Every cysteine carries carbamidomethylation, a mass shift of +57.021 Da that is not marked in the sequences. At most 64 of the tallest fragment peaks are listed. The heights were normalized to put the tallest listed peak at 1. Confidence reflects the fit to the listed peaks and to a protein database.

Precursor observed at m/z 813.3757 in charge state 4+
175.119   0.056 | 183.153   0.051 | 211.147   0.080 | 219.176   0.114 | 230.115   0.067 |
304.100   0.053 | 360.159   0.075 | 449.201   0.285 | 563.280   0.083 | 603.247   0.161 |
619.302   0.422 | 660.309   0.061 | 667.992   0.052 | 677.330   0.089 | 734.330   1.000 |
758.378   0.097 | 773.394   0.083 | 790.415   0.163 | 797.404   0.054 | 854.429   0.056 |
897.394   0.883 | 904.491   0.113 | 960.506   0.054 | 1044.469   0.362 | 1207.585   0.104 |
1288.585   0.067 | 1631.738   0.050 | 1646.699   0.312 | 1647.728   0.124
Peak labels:
  175.12 y1 +R
  449.20 y3 +CN
  619.30 y5 +GL
  734.33 y6 +N[+0.9840]
  897.39 y7 +Y
  1044.47 y8 +F
  1646.70 y13
  230.12 b3 +TAG
  677.33 b7
  790.42 b8 +I
  660.31 b7-17
  773.39 b8-17
  211.15 PL internal
  304.10 GMD internal
  360.16 PFD internal
  603.25 PFDNE internal
Best candidate: TAGYGINILGMDPLSTPFDNEFYN[+0.9840]GLCNR (confidence 90%)
Mods: deamidation on N24 | Calculated monoisotopic mass: 3249.4747 Da | Precursor mass error: -0.3 ppm | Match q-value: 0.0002 | Protein's organism: Homo sapiens | Order not fixed by the main ion series: T1-G3, Y4-N7, L9-T16, P17-E21, G25-L26, C27-N28

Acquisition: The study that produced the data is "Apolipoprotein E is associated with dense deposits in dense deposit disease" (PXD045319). Sample from Homo sapiens. Sample details: material: laser-microdissected glomeruli (FFPE kidney biopsy); clinical group: C3 glomerulonephritis. Protein digestion was performed with trypsin.